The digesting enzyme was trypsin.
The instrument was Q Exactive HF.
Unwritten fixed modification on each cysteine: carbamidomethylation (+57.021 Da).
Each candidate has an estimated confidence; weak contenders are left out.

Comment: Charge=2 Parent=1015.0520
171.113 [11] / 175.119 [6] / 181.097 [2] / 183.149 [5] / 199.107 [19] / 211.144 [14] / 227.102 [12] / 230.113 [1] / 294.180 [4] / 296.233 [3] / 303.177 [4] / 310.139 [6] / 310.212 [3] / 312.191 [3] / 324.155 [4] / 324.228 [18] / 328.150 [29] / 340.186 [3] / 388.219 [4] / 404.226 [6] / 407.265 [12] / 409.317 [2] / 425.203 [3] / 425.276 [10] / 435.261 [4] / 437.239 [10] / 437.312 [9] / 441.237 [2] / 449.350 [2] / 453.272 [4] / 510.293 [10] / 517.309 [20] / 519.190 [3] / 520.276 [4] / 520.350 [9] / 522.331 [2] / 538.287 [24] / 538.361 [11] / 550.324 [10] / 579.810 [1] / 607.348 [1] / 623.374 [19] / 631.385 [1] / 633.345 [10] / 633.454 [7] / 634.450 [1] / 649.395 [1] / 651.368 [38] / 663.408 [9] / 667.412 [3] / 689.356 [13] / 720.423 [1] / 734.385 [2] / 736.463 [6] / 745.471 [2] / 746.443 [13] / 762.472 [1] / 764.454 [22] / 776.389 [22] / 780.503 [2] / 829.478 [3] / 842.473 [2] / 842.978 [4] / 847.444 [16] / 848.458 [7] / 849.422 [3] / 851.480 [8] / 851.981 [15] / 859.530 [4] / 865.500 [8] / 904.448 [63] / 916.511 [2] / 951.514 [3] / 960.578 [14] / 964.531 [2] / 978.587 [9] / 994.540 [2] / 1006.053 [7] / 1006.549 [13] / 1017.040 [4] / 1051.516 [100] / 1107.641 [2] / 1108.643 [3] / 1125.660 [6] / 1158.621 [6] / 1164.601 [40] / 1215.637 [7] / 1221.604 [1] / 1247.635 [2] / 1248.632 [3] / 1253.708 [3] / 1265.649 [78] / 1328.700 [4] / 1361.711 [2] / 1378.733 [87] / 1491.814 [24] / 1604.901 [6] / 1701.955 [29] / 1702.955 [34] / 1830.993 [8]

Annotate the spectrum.
a(2) 171.113
y(1) 175.119
b(2)-H2O 181.097
internal-PL-CO 183.149
b(2) 199.107
internal-PL 211.144
internal-PE 227.102
internal-TQ 230.113
y(2) 303.177
b(3)-H2O 310.139
internal-PEP 324.155
internal-PLI 324.228
b(3) 328.150
internal-EPL 340.186
y(3) 404.226
b(4) 425.203
internal-PEPL 437.239
internal-PLIL 437.312
internal-EPLI 453.272
a(5) 510.293
y(4) 517.309
b(5)-H2O 520.276
b(5) 538.287
internal-PLILT 538.361
internal-PEPLI 550.324
a(6) 623.374
b(6) 651.368
internal-PEPLIL 663.408
y(6) 689.356
a(7) 736.463
b(7)-H2O 746.443
b(7) 764.454
y(7) 776.389
y(16)-H2O^2 842.473
y(16)-H2O^2 isotope 842.978
y(16)^2 851.480
y(16)^2 isotope 851.981
b(8) 865.500
y(9) 904.448
b(9)-H2O 960.578
y(18)^2 964.531
b(9) 978.587
precursor-H2O^2 1006.053
precursor-H2O^2 isotope 1006.549
y(10) 1051.516
b(10)-H2O 1107.641
b(10)-H2O isotope 1108.643
b(10) 1125.660
y(11) 1164.601
y(12)-H2O 1247.635
y(12)-NH3 1248.632
b(12) 1253.708
y(12) 1265.649
y(13)-NH3 1361.711
y(13) 1378.733
y(14) 1491.814
y(15) 1604.901
y(16) 1701.955
y(16) isotope 1702.955
y(17) 1830.993

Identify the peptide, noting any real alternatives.
TPEPLILTIFGASGDLTQR 0.99